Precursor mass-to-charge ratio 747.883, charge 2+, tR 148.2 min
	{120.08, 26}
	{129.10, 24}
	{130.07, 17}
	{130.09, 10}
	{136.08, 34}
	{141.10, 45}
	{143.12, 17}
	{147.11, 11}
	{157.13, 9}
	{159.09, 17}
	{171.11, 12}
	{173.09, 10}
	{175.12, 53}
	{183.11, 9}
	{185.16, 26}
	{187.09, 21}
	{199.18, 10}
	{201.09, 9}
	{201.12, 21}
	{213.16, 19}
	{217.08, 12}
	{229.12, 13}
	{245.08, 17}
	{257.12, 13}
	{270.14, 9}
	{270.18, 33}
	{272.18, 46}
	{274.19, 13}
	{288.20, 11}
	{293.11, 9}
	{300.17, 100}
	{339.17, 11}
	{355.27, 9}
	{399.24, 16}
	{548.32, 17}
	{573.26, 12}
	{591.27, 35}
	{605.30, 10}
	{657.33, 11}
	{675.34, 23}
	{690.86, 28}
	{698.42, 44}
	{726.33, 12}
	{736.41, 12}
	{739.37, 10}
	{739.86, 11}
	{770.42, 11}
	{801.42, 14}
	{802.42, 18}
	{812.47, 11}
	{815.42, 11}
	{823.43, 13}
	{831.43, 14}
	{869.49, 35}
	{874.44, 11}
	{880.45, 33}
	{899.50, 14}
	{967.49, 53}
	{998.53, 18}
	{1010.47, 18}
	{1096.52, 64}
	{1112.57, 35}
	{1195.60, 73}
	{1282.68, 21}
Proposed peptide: LWVESGSSTPYLR, probability 99%
Mods: none; Chemical formula: C68H103N17O21; Share of listed intensity explained: 38%; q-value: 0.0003; Observed mass: 1493.751 Da; Order taken from the database: L1-W2, S7-T9, P10-Y11
Marked peaks: y1 175.12; y2 288.20; y4 548.32; y7 823.43; y8 880.45; y9 967.49; y10 1096.52; y11 1195.60; b2 300.17; b3 399.24; a2 272.18; precursor-17^2+ 739.37; immonium Y 136.08; immonium W 159.09

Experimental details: Sample details: organism: Synechococcus; treatment: cyanophage infection. Protease: trypsin. The mass spectrometer used was Q Exactive, with HCD as the fragmentation method.